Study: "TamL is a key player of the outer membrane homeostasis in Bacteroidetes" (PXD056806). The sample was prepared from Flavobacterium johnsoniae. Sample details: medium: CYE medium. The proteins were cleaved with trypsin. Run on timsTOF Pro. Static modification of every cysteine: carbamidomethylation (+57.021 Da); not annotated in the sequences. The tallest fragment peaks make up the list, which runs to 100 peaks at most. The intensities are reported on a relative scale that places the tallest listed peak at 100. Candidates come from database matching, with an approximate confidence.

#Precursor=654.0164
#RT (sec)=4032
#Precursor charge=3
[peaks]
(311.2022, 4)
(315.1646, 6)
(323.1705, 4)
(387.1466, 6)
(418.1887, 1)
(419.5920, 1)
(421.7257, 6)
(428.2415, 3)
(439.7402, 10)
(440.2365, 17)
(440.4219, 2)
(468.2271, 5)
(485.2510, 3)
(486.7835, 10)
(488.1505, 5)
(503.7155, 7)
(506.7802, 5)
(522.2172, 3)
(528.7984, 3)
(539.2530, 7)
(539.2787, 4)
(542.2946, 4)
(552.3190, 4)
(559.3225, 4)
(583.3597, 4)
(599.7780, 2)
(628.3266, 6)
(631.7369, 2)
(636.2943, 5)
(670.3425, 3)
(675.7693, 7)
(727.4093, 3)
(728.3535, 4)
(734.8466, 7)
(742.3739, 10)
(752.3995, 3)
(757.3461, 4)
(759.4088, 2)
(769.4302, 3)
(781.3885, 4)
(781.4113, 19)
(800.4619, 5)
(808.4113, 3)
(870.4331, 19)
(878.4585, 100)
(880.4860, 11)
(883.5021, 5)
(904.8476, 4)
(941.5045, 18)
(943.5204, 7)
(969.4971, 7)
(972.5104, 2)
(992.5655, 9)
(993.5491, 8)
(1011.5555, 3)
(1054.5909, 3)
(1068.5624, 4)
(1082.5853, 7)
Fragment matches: {"878.4585": "y8", "870.4331": "b8", "781.4113": "y7", "941.5045": "a9", "880.4860": "y16++", "742.3739": "b7", "439.7402": "y8++", "1082.5853": "b10", "969.4971": "b9", "315.1646": "internal GEK", "628.3266": "b6", "387.1466": "b4", "539.2787": "y5", "1054.5909": "a10", "485.2510": "b9++"}
Leading candidate: AEGEKINQVLPLEGFSTK
Certainty: 99%
Calculated monoisotopic mass: 1959.0313 Da
Termini: one end was not made by the enzyme